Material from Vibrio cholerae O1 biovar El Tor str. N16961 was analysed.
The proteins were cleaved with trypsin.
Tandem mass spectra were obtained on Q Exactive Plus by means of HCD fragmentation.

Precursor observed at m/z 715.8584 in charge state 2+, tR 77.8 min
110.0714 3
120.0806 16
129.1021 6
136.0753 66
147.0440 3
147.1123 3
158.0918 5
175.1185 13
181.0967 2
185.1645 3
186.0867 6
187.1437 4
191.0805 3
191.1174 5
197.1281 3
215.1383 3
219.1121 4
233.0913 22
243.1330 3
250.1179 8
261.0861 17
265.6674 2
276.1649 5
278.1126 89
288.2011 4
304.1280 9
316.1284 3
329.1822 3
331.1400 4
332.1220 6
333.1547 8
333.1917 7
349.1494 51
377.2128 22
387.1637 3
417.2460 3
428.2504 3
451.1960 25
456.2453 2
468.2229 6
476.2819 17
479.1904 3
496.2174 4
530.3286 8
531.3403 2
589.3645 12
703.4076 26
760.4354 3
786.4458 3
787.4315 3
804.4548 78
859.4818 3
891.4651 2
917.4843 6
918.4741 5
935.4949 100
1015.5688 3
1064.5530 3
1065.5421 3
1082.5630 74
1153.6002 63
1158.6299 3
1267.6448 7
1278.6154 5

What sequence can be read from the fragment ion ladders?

The 2+ precursor ion, m/z 715.8584, has neutral mass 1429.702 Da.

y ions in order from the C-terminus, measured from water plus a proton (19.018):
y1 175.1185: +156.1007 = R
y2 276.1649: +101.0464 = T
y3 377.2128: +101.0479 = T
y4 476.2819: +99.0691 = V
y5 589.3645: +113.0826 = L/I
y6 703.4076: +114.0431 = N
y7 804.4548: +101.0472 = T
y8 935.4949: +131.0401 = M
y9 1082.5630: +147.0681 = F
y10 1153.6002: +71.0372 = A
y11 1267.6448: +114.0446 = N
How far from the last y ion to MH+? 163.06 = Y

Stepping through the b ions from the N-terminus, beginning from a proton (1.007):
b2 278.1126: +277.1053 = a gap that fits N + Y (order open)
b3 349.1494: +71.0368 = A
b4 496.2174: +147.0680 = F

Peptide: YNAFMTNLVTTR | calculated mass: 1429.702 Da. The mass differences alone cannot distinguish L from I.

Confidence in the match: near certain
Explained peaks: 175.12 is y1, 276.16 is y2, 377.21 is y3, 476.28 is y4, 589.36 is y5, 703.41 is y6, 804.45 is y7, 935.49 is y8, 1082.56 is y9, 1153.60 is y10, 1267.64 is y11, 278.11 is b2, 349.15 is b3, 496.22 is b4, 158.09 is y1-17, 786.45 is y7-18, 787.43 is y7-17, 917.48 is y8-18, 918.47 is y8-17, 1064.55 is y9-18, 1065.54 is y9-17, 261.09 is b2-17, 331.14 is b3-18, 332.12 is b3-17, 479.19 is b4-17, 250.12 is a2, 468.22 is a4, 186.09 is internal-NA, 191.12 is internal-AF-28, 219.11 is internal-AF, 329.18 is internal-TNL, 333.15 is internal-NAF, 428.25 is internal-TNLV, 451.20 is internal-AFMT, 120.08 is imm(F), 136.08 is imm(Y)